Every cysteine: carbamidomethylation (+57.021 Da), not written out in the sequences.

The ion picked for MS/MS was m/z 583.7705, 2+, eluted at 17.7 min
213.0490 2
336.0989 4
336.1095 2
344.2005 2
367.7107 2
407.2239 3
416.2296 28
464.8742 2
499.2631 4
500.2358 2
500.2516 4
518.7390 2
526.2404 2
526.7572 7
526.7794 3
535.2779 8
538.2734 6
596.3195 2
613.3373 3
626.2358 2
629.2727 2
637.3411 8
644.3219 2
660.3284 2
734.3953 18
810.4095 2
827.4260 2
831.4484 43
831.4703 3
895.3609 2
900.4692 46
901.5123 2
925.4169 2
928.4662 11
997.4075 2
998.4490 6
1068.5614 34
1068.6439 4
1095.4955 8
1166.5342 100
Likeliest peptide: APS(ph)PPVEHPR, 99%
Mods: phosphorylation on S3
Elemental formula: C48H76N15O17P
Explained intensity: 72%
Cleavages seen: 7 of 9
Species: Homo sapiens
Observed mass: 1165.526 Da
Peak identities: 538.27: y4; 637.34: y5; 734.40: y6; 831.45: y7; 416.23: y7++; 998.45: y8; 1095.50: y9; 336.10: b3; 629.27: b6; 895.36: b8; 407.22: y7-H2O++; 900.47: y8-H3PO4; 499.26: y9-H3PO4++; 660.33: b7-H3PO4; 1166.53: precursor

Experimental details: The sample originates from Homo sapiens. Enzyme: trypsin.